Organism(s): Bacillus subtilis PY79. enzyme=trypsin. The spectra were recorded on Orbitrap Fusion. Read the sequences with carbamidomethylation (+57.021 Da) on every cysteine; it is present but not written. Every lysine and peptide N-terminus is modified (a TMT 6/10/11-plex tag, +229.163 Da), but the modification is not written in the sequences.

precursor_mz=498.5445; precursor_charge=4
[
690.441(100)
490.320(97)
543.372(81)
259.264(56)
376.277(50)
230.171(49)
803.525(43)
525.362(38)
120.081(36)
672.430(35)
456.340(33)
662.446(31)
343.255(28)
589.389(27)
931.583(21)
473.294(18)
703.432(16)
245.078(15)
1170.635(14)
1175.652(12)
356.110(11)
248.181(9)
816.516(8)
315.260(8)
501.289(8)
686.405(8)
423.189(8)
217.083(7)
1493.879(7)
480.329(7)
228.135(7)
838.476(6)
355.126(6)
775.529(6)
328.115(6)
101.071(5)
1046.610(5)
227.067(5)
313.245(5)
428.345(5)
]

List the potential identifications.
LISFLQN[Deamidated]ELNVNK (prob. 0.95)

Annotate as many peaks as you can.
101.071 Q immonium; 120.081 F immonium; 217.083 int(N[Deamidated]E-CO); 227.067 int(N[Deamidated]E-H2O); 228.135 int(LN); 230.171 whole tag; 245.078 int(N[Deamidated]E); 315.260 a1+; 343.255 b1+; 376.277 y1+; 428.345 a2+; 456.340 b2+; 473.294 y2-NH3+; 490.320 y2+; 525.362 b3-H2O+; 543.372 b3+; 589.389 y3+; 662.446 a4+; 672.430 b4-H2O+; 686.405 y4-NH3+; 690.441 b4+; 703.432 y4+; 775.529 a5+; 803.525 b5+; 816.516 y5+; 931.583 b6+; 1046.610 b7+; 1170.635 y8-H2O+; 1175.652 b8+

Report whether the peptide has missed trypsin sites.
It has none.